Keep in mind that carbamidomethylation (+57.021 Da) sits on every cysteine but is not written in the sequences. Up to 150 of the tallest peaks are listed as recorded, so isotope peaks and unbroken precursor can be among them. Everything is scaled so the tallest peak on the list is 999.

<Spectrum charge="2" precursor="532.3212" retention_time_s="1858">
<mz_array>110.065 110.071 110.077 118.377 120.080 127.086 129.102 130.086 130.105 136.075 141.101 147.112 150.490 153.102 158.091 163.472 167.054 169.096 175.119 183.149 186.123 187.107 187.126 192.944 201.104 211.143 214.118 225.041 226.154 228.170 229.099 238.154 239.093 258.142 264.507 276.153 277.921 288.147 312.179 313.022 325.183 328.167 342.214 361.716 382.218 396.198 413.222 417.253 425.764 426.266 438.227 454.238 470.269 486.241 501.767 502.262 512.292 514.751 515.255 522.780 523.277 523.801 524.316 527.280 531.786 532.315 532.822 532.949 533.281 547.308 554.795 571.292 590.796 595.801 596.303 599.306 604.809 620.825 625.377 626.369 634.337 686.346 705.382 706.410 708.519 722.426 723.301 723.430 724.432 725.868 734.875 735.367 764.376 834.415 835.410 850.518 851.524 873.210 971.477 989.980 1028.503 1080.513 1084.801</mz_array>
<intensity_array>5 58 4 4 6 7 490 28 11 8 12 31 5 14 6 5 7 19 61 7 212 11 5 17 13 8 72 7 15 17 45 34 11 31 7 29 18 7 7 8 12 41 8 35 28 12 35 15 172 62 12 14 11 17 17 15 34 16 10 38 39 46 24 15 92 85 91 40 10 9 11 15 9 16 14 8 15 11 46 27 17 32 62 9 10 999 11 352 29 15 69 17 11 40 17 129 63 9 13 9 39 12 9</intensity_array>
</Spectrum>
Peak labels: 175.119 -> y1+, 312.179 -> y2+, 413.222 -> y3+, 512.292 -> y4+, 625.377 -> y5+, 722.426 -> y6+, 361.716 -> y6++, 850.518 -> y7+, 425.764 -> y7++, 214.118 -> b2+, 342.214 -> b3+, 158.091 -> y1-NH3+, 396.198 -> y3-NH3+, 417.253 -> y7-NH3++, 325.183 -> b3-NH3+, 186.123 -> a2+, 523.801 -> prec-NH3++, 183.149 -> internal-PL-CO, 211.143 -> internal-PL, 226.154 -> internal-KP, 228.170 -> internal-VK, 110.071 -> Imm-H, 187.126 -> a2+ isotope, 426.266 -> y7++ isotope, 723.430 -> y6+ isotope, 724.432 -> y6+ 2nd isotope, 851.524 -> y7+ isotope
Matches: {"NVKPLVTHR": 0.99}
PTMs: none
Chemical formula: C47H82N16O12
Calculated monoisotopic mass: 1062.6298 Da
Mass error: -1.8 ppm
Matched intensity: 55%
Source protein: Sorbitol dehydrogenase (SORD, Q00796)
Location: 317-325
Protein's organism: Homo sapiens
Precursor neutral mass: 1062.628 Da

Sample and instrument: Organism: Homo sapiens. Fragmentation = HCD.